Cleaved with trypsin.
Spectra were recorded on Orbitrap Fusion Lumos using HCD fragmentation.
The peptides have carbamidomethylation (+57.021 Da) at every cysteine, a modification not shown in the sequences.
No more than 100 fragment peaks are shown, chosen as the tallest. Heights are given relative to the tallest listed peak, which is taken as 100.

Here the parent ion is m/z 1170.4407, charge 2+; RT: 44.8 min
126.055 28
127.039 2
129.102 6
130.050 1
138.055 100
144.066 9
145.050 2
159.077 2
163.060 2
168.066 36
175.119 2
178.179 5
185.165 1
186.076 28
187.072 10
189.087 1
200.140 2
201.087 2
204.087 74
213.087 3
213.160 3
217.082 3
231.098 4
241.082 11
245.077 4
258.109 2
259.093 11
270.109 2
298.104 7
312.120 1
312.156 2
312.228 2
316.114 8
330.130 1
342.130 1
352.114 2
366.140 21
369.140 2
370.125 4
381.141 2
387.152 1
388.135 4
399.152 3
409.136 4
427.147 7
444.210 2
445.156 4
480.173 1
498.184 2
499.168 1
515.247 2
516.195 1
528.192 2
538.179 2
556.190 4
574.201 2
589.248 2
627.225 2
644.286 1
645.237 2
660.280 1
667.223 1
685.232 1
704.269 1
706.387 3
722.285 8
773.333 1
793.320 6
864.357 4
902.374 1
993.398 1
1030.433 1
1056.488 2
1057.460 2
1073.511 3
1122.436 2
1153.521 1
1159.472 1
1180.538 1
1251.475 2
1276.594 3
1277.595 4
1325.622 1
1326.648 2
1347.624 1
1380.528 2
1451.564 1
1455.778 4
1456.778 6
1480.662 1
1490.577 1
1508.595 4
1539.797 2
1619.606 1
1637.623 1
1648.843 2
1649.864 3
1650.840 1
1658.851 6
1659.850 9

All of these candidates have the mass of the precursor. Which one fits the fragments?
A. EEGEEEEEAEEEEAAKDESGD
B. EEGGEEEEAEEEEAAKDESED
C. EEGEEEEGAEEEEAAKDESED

Candidate C.

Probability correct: 0.99
Assignments: {"a(2)": 231.098, "b(2)-H2O": 241.082, "y(2)-H2O": 245.077, "b(2)": 259.093, "b(3)-H2O": 298.104, "b(3)": 316.114, "b(4)-H2O": 427.147, "b(4)": 445.156, "b(5)-H2O": 556.190, "b(5)": 574.201, "b(6)-H2O": 685.232, "y(6)-H2O": 704.269, "y(6)": 722.285, "y(7)": 793.320, "y(8)": 864.357, "y(9)": 993.398, "y(10)": 1122.436, "y(11)": 1251.475, "y(12)": 1380.528, "y(13)": 1451.564, "y(14)-H2O": 1490.577, "y(14)": 1508.595, "y(15)-H2O": 1619.606, "y(15)": 1637.623}